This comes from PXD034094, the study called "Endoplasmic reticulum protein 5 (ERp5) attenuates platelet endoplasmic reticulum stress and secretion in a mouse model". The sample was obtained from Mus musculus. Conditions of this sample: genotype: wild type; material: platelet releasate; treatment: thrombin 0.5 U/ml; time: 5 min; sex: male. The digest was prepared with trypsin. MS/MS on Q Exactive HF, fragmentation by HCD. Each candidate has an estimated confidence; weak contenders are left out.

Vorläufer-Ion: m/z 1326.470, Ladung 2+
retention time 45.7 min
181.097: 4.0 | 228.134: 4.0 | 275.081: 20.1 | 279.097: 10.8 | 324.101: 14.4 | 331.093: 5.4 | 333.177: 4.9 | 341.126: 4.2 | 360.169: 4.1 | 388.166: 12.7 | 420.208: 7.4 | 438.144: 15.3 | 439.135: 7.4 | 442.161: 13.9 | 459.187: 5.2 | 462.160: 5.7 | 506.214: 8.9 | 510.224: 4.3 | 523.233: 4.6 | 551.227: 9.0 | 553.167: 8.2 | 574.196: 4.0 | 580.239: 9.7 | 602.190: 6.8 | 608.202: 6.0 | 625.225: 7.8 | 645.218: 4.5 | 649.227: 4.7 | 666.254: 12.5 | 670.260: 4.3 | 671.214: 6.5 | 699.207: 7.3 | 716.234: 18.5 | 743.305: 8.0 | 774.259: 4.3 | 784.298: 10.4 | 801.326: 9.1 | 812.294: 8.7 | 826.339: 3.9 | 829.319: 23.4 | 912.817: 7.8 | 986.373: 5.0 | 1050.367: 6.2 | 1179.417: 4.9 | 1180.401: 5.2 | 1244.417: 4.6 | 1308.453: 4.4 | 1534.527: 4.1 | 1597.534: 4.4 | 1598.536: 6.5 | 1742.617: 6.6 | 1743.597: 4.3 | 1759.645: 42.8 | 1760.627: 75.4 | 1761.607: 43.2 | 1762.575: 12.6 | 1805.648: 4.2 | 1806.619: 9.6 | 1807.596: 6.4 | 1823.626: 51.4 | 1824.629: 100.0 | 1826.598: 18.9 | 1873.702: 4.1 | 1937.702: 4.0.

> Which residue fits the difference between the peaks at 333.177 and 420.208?
The gap equals 87.031 and corresponds to serine (S), which has a residue mass of 87.032.

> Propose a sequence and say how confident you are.
1. YDYC(cam)NIPEC(cam)EEEC(cam)M(ox)YC(cam)SGEK - high, 99%

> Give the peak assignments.
279.097 -> b2, 333.177 -> y3, 388.166 -> C(cam)NI internal, 420.208 -> y4, 438.144 -> YC(cam)N internal, 442.161 -> b3, 551.227 -> YC(cam)NI internal, 553.167 -> DYC(cam)N internal, 574.196 -> a4, 580.239 -> y5, 602.190 -> b4, 645.218 -> PEC(cam)EE internal, 699.207 -> b5-NH3, 716.234 -> b5, 743.305 -> y6, 774.259 -> PEC(cam)EEE internal, 801.326 -> a6, 812.294 -> b6-NH3, 826.339 -> y7-CH4SO, 829.319 -> b6, 986.373 -> y8-CH4SO, 1050.367 -> y8, 1179.417 -> y9, 1308.453 -> y10, 1597.534 -> y12, 1598.536 -> y12 13C, 1823.626 -> y14, 1824.629 -> y14 13C

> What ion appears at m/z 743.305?
m/z 743.305 is assigned as y6, that is, the last 6 residues (YCSGEK), charge 1+.

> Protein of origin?
Plasminogen (Plg, P20918), residues 173 to 192.

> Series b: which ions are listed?
b2, b3, b4, b5 and b6.

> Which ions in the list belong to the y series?
y3, y4, y5, y6, y8, y9, y10, y12 and y14.